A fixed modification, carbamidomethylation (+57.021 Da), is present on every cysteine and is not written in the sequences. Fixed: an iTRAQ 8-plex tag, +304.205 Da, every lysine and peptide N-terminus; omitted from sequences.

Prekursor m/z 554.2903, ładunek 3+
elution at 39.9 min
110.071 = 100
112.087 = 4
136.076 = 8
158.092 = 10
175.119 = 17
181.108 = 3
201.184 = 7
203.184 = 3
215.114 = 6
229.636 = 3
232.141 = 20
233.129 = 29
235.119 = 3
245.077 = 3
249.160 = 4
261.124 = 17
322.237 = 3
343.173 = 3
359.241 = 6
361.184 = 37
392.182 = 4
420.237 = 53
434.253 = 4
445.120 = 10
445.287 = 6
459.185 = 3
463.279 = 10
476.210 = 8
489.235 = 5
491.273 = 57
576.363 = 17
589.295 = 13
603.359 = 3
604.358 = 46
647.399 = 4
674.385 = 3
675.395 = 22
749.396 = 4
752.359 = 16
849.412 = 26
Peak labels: 175.119 -> y1, 232.141 -> y2, 361.184 -> y3, 476.210 -> y4, 589.295 -> y5, 752.359 -> y6, 849.412 -> y7, 420.237 -> b1, 491.273 -> b2, 604.358 -> b3, 675.395 -> b4, 158.092 -> y1-NH3, 215.114 -> y2-NH3, 343.173 -> y3-H2O, 459.185 -> y4-NH3, 463.279 -> a2, 576.363 -> a3, 647.399 -> a4, 233.129 -> internal-PY-CO, 235.119 -> internal-HP, 245.077 -> internal-DE, 261.124 -> internal-PY, 392.182 -> internal-YLD, 489.235 -> internal-PYLD, 110.071 -> Imm-H, 112.087 -> Imm-R-NH3, 136.076 -> Imm-Y
Proposed sequence: DALAHPYLDEGR (0.99)
Formula: C66[13C]7H113N20[15N]O23
Theoretical neutral mass: 1659.8523 Da
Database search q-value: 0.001
Residues whose order the peaks leave open: none

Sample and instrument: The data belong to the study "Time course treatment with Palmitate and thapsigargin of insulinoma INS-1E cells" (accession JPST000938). Material from Rattus rattus was analysed. Recorded for this sample: material: INS-1E insulinoma cells; strain: INS-1E. Peptides were produced with trypsin as the protease. Tandem mass spectra were obtained on LTQ Orbitrap Velos by means of HCD fragmentation.